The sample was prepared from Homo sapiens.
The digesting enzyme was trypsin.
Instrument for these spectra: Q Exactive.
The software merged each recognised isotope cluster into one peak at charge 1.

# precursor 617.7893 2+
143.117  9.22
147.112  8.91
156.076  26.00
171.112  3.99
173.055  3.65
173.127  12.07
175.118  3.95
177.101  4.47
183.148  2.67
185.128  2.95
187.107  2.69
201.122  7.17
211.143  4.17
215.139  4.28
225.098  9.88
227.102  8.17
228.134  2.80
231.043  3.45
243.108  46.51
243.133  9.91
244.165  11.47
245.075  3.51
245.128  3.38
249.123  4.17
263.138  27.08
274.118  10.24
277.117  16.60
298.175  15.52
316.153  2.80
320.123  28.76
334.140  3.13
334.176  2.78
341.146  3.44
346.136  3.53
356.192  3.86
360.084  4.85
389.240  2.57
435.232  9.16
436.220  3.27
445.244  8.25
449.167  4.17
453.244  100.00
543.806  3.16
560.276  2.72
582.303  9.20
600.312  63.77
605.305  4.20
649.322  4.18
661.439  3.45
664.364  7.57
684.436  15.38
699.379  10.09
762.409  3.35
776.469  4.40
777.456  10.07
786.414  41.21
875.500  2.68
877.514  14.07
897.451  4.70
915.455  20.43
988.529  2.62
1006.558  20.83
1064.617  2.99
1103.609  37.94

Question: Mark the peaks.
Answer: 156.076 y1 +H, 243.108 y2 +S, 356.192 y3 +L, 453.244 y4 +P, 600.312 y5 +F, 699.379 y6 +V, 786.414 y7 +S, 915.455 y8 +E, 560.276 y10++ +GF, 173.055 b2 +DG, 320.123 b3 +F, 449.167 b4 +E, 225.098 y2-H2O, 435.232 y4-H2O, 582.303 y5-H2O, 897.451 y8-H2O, 173.127 LS-CO internal, 183.148 PL-CO internal, 187.107 SV internal, 201.122 LS internal, 211.143 PL internal, 245.128 FP internal, 249.123 FE-CO internal, 277.117 FE internal, 298.175 PLS internal, 334.140 GFE internal, 334.176 SVF internal, 445.244 FPLS internal

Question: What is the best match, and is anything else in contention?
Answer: DGFESVFPLSH
Confidence: high

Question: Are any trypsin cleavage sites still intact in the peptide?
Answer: No.

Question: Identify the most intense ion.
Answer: The annotation at m/z 453.244 is y4, which stands for the last 4 residues (PLSH), charge 1+.